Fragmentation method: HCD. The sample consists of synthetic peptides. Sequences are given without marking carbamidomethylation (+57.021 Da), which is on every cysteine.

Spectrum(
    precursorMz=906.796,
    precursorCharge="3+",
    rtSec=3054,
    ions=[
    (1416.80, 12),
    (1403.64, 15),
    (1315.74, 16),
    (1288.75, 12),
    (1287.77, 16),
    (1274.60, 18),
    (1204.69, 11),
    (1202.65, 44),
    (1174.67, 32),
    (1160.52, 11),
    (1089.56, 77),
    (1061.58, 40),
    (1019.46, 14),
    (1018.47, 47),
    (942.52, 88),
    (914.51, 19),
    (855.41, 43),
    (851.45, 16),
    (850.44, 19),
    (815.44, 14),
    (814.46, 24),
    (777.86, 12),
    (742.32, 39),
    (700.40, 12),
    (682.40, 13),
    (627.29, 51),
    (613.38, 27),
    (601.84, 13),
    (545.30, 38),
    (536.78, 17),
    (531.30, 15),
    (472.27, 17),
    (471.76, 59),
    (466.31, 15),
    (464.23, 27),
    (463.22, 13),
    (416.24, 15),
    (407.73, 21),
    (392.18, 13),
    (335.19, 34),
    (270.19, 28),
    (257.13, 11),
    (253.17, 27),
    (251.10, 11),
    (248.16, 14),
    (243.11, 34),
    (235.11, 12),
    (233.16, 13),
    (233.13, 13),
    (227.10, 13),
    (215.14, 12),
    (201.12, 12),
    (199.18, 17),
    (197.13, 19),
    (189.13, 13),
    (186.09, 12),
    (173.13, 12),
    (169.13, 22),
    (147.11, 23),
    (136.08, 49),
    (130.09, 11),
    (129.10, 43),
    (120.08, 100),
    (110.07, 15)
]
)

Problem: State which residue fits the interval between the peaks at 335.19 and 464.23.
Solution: Taking the difference yields 129.04, in agreement with glutamate (E), residue mass 129.04.

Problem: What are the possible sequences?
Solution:
* LRPVFSNQFLLENAAYLDYESTK: 0.99

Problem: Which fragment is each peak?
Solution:
  147.11 y1
  248.16 y2
  335.19 y3
  464.23 y4
  627.29 y5
  742.32 y6
  855.41 y7
  1018.47 y8
  1274.60 y11
  1403.64 y12
  270.19 b2
  466.31 b4
  613.38 b5
  814.46 b7
  407.73 b7^2
  942.52 b8
  471.76 b8^2
  545.30 b9^2
  1202.65 b10
  601.84 b10^2
  1315.74 b11
  815.44 b14^2
  129.10 y1-H2O
  130.09 y1-NH3
  253.17 b2-NH3
  682.40 b6-H2O
  536.78 b9-NH3^2
  914.51 a8
  1174.67 a10
  169.13 int PV-CO
  186.09 int NA
  197.13 int PV
  257.13 int NAA
  392.18 int YLD
  463.22 int AYLD
  120.08 imm. F
  136.08 imm. Y